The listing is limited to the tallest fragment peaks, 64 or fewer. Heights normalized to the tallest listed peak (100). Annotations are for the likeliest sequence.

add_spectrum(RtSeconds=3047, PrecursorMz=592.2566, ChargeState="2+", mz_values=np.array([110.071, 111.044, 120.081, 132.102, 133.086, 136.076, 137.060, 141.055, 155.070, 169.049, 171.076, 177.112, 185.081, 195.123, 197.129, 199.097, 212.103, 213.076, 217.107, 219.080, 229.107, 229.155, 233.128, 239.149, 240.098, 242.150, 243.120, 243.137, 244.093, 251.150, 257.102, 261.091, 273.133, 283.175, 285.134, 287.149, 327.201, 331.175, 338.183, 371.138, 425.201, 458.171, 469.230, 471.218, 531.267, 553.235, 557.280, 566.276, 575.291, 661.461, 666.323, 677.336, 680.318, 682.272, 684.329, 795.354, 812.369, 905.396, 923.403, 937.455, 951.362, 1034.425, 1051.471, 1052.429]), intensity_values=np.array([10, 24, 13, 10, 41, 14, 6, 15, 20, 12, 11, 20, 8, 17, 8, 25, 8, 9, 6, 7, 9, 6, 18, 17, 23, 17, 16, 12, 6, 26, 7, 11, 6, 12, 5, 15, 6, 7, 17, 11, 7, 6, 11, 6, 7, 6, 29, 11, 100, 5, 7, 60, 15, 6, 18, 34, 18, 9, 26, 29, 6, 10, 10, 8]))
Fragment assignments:
- 240.098: b2
- 684.329: y6
- 371.138: b3
- 110.071: H immonium
- 132.102: y1
- 212.103: a2
- 666.323: y6-H2O
- 951.362: b8
Top candidate: [Gln->pyro-Glu]-QQMEAEHNTL (high)
PTMs: cyclisation to pyroglutamate on the N-terminus
Theoretical neutral mass: 1182.4975 Da
Matched intensity: 10%
Bond coverage: 5 of 9
Protein: Golgin subfamily B member 1 (GOLGB1, Q14789)
Residues: 297-306
Organism: Homo sapiens
Order taken from the database: Q1-Q2, A5-N8

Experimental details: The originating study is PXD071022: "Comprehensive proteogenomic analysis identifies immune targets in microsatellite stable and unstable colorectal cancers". The sample was taken from Homo sapiens. Experimental condition: material: primary tumor tissue (colon); clinical group: colorectal adenocarcinoma; extract: HLA class I peptides (W6/32 immunoprecipitation). Protease treatment was omitted before the peptides were measured. The mass spectrometer was Orbitrap Ascend.